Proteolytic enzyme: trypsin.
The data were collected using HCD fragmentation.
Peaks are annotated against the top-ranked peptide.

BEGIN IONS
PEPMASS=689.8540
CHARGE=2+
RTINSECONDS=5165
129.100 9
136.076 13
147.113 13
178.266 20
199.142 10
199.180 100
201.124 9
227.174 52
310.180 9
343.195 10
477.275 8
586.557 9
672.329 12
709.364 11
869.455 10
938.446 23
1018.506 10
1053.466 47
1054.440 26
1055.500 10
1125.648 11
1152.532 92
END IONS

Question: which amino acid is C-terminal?
Residue: lysine (K).

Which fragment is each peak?
147.113 → y1 +K
310.180 → y2 +Y
709.364 → y5 +NWV
938.446 → y7 +ND
1053.466 → y8 +D
1152.532 → y9 +V
227.174 → b2 +LI
199.180 → a2
136.076 → imm(Y)

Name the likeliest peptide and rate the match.
LIVDNDNWVYK
Reliability: 99%
Could also be: n/a

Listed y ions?
y1, y2, y5, y7, y8 and y9.

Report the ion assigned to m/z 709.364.
The ion y5 gives the peak at m/z 709.364; it corresponds to the last 5 residues (NWVYK), charge 1+.